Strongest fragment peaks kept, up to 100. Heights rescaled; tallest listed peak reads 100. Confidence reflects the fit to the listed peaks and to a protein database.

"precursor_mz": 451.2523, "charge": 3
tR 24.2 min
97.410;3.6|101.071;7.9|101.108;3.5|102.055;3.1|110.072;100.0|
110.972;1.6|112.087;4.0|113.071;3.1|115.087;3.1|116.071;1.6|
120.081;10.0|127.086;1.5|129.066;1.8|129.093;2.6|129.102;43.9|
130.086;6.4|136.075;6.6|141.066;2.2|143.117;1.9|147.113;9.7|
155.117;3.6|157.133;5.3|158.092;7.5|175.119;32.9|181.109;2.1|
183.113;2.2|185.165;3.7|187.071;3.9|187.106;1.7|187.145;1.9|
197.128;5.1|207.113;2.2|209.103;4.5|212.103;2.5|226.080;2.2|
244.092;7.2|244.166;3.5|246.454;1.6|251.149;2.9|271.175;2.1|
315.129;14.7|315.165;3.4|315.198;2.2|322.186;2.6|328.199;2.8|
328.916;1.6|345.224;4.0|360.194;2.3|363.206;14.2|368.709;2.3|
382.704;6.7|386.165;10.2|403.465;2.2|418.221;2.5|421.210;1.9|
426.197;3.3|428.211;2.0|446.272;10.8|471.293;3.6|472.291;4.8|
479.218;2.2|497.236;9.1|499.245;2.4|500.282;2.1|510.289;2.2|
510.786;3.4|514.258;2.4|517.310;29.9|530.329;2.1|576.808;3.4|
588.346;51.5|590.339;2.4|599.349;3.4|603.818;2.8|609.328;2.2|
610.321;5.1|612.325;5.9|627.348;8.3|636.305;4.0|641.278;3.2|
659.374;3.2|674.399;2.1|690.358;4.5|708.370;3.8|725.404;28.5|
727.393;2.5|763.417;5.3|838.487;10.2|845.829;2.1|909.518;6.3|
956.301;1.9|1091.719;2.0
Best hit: KADQALHAATGLR
Posterior probability: 99%
Elemental formula: C57H98N20O18
Calculated monoisotopic mass: 1350.7368 Da
Cleavages seen: 11 of 12
Residues whose order the peaks leave open: G11-L12
Fragment matches: immonium Q 101.071, a1 101.108, immonium H 110.072, immonium R-NH3 112.087, y1-NH3 158.092, y1 175.119, internal-HA-CO 181.109, b2-NH3 183.113, internal-AD 187.071, internal-HA 209.103, internal-DQ 244.092, internal-LH 251.149, y2-NH3 271.175, internal-ADQ 315.129, b3 315.165, internal-ALH 322.186, y3-NH3 328.199, y3 345.224, y7²⁺ 363.206, b7²⁺ 382.704, internal-ADQA 386.165, b8²⁺ 418.221, b4-NH3 426.197, internal-DQAL 428.211, y4 446.272, b5-NH3 497.236, y5-NH3 500.282, y10-H2O²⁺ 510.289, y10-NH3²⁺ 510.786, b5 514.258, y5 517.310, y11²⁺ 576.808, y6 588.346, a6 599.349, y12-NH3²⁺ 603.818, b6-H2O 609.328, b6-NH3 610.321, y12²⁺ 612.325, b6 627.348, y7-NH3 708.370, y7 725.404, y8 838.487, y9 909.518

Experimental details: enzyme=trypsin. Data were collected with HCD fragmentation on Q Exactive.